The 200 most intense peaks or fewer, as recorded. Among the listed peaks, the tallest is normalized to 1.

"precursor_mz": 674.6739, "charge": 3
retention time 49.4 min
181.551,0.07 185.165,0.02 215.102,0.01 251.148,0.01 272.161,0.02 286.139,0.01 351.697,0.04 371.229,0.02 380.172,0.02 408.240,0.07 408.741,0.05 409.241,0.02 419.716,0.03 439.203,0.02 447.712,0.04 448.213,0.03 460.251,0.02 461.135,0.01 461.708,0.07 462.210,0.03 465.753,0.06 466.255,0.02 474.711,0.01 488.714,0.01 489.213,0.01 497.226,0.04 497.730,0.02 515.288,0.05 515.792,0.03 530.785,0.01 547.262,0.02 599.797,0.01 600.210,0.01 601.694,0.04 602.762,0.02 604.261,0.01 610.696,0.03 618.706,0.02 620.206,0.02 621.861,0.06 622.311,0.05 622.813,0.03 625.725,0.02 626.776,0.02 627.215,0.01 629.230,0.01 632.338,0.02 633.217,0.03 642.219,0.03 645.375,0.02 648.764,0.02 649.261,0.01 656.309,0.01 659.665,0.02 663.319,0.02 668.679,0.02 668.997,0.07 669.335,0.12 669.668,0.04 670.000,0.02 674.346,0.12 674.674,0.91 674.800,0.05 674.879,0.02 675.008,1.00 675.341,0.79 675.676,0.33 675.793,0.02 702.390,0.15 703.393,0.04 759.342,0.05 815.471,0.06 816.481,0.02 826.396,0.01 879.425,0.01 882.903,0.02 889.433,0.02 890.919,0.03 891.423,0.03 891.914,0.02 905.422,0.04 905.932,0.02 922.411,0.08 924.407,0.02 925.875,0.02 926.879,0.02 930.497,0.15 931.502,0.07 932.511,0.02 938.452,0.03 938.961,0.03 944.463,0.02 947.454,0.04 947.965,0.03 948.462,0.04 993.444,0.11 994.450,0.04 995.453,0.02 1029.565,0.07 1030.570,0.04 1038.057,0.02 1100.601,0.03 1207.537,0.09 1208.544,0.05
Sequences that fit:
#1 KLENC[+57.0215]NYAVDLGK[+57.0215]NQAK (strong)
Error: -0.1 ppm; Bonds covered: 12 of 16; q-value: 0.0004; Organism: Mus musculus; Measured neutral mass: 2021.000 Da
Explained peaks: int. VD (215.102), int. AVD (286.139), y6++ (351.697), b3+ (371.229), b6++ (380.172), y7++ (408.240), y7++ isotope (408.741), y7++ 2nd isotope (409.241), y4+ (460.251), b7++ (461.708), b7++ isotope (462.210), y8++ (465.753), y8++ isotope (466.255), b8-NH3++ (488.714), b8-NH3++ isotope (489.213), b8++ (497.226), b8++ isotope (497.730), y9++ (515.288), y9++ isotope (515.792), y11++ (632.338), y5+ (645.375), parent-NH3+++ (668.997), parent-NH3+++ isotope (669.335), parent-NH3+++ 2nd isotope (669.668), parent-NH3+++ 3rd isotope (670.000), parent+++ (674.674), parent+++ isotope (675.008), parent+++ 2nd isotope (675.341), parent+++ 3rd isotope (675.676), y6+ (702.390), y6+ isotope (703.393), b6+ (759.342), y7+ (815.471), y7+ isotope (816.481), y14++ (826.396), y15++ (890.919), y15++ isotope (891.423), b7+ (922.411), y8+ (930.497), y8+ isotope (931.502), y8+ 2nd isotope (932.511), b16++ (938.452), b16++ isotope (938.961), y16++ (947.454), b8+ (993.444), b8+ isotope (994.450), b8+ 2nd isotope (995.453), y9+ (1029.565), y9+ isotope (1030.570), y10+ (1100.601), b10+ (1207.537), b10+ isotope (1208.544)

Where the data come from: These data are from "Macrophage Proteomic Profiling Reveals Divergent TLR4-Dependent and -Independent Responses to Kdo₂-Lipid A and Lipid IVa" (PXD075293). The material is from Mus musculus. Immortalized mouse bone-marrow-derived macrophages were stimulated with hexa-acylated Kdo2-lipid A or tetra-acylated lipid IVa extracellularly, by transfection, or by Pam3CSK4 priming followed by transfection (non-canonical inflammasome stimulation), and profiled by label-free proteomics. These runs are a pilot comparing acyloxyacyl hydrolase (AOAH) knockout and wild-type macrophages under double stimulation with Kdo2-lipid A. Digestion of the proteins employed trypsin. Recorded with HCD fragmentation (instrument: LTQ Orbitrap Elite).